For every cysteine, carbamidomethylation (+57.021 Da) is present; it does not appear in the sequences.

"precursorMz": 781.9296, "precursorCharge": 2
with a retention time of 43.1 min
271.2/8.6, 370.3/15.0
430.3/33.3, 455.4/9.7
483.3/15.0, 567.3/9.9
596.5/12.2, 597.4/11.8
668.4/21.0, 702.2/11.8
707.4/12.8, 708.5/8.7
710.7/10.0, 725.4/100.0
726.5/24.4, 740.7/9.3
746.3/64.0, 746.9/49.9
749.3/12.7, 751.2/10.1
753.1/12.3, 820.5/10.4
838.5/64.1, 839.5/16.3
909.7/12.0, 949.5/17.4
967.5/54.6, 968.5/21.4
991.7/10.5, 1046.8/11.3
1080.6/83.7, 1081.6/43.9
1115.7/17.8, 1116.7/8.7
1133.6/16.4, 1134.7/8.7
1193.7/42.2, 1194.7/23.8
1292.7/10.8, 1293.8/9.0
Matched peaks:
m/z 430.3: y4
m/z 567.3: y5 +H
m/z 668.4: y6 +T
m/z 725.4: y7 +G
m/z 967.5: y9 +EI
m/z 1080.6: y10 +L
m/z 1193.7: y11 +I
m/z 1292.7: y12 +V
m/z 746.3: y14^2+ +AQ
m/z 271.2: b3 +AAQ
m/z 370.3: b4 +V
m/z 483.3: b5 +I
m/z 596.5: b6 +L
m/z 1133.6: b11
m/z 949.5: y9-18
m/z 1115.7: b11-18
m/z 707.4: b7-18 or y7-18
m/z 820.5: b8-18 or y8-18
m/z 838.5: y8 or b8
m/z 726.5: y7 13C
m/z 968.5: y9 13C
m/z 1081.6: y10 13C
m/z 1116.7: b11-18 13C
m/z 1134.7: b11 13C
m/z 1194.7: y11 13C
m/z 1293.8: y12 13C
Proposed peptide: AAQVILEIGTHPEGK
How sure: very strong
Lower-ranked matches: none
Modifications: none; Elemental formula: C69H115N19O22; Theoretical neutral mass: 1561.8464 Da; Error: -1.1 ppm; Cleavages seen: 9 of 14; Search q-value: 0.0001; Organism: Gallus gallus; Order taken from the database: A2-Q3, E7-I8, P12-K15

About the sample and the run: Sample origin: Gallus gallus. Sample conditions: material: spermatozoa. Digest: trypsin. Instrument of acquisition: LTQ Orbitrap Velos. Low-resolution MS/MS; allow 0.5 m/z on fragment masses.